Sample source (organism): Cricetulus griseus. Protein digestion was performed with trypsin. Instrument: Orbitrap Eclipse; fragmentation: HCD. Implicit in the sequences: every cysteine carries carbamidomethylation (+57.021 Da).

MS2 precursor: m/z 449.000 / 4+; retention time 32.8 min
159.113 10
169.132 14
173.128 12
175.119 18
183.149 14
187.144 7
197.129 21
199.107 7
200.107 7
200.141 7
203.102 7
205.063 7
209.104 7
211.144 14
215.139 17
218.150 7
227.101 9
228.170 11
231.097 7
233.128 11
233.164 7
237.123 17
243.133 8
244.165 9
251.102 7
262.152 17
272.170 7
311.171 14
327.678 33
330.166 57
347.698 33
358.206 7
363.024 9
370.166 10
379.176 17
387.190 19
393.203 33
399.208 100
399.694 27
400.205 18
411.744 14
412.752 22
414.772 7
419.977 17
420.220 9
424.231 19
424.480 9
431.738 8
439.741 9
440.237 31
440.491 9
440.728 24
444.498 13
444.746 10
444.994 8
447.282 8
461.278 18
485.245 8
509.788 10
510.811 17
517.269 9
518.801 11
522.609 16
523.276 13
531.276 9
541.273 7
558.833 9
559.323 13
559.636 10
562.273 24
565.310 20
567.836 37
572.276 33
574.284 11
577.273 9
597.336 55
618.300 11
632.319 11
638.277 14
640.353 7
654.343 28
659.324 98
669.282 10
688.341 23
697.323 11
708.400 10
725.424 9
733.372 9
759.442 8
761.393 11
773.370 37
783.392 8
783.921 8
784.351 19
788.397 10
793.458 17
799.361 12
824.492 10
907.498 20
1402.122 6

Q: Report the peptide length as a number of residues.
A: Length: 15 residues.

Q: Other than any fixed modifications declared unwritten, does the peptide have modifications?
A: No modification to report.

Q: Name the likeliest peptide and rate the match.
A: VKTERPLPVNPYHSR
Reliability: 0.99
Lower-ranked matches: none in contention

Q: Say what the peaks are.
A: 169.132 internal PV-CO, 175.119 y1, 197.129 internal PV, 200.107 y3++, 203.102 internal TE-CO, 211.144 b2-NH3, 228.170 b2, 231.097 internal TE, 262.152 y2, 311.171 internal PVN, 330.166 y5++, 347.698 b6-NH3++, 387.190 y6++, 399.208 y3, 412.752 b7++, 424.231 y14++++, 424.480 y14++++ iso1, 444.498 parent-H2O++++, 444.746 parent-NH3++++, 444.994 parent-NH3++++ iso1, 461.278 b8++, 485.245 y8++, 510.811 b9++, 522.609 y13+++, 558.833 b10-H2O++, 559.323 b10-NH3++, 562.273 y4, 565.310 y14+++, 567.836 b10++, 597.336 b5-NH3, 659.324 y5, 773.370 y6, 824.492 b7